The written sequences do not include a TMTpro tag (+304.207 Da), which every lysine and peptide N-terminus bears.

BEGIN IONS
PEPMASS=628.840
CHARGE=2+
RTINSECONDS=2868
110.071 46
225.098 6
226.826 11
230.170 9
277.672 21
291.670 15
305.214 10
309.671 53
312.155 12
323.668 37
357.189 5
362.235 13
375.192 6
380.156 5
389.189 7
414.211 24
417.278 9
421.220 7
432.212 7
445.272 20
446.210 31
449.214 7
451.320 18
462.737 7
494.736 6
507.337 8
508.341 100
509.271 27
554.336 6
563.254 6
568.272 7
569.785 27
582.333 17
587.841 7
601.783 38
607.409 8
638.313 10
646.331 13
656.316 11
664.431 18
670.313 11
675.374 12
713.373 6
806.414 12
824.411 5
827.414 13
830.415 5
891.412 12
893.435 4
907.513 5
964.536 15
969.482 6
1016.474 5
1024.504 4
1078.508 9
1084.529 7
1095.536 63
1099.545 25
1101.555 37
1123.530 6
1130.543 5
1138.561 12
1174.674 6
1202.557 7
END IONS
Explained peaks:
824.411 y7
675.374 b4
806.414 b5 +M
969.482 b6 +Y
305.214 intact tag
Best match: QNAGMYLR (90%)
PTMs: only the fixed ones | Molecular formula: C48[13C]7H90N14[15N]2O15S | Calculated monoisotopic mass: 1255.6668 Da | Matched intensity: 5% | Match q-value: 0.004 | Order taken from the database: N2-G4, L7-R8
Further peaks fit a co-eluting peptide: GM[Oxidation]HMNPVDHPLGGGEGVGK/4 at m/z 629.08, with y1 451.320, y2 508.341, b2 509.271, y3 607.409, b3 646.331, y4 664.431, b5 891.412, y7 907.513, y8 964.536, y10 1174.674, b8 1202.557

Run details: Proteolytic enzyme: trypsin. Mass spectrometer: Orbitrap Fusion Lumos.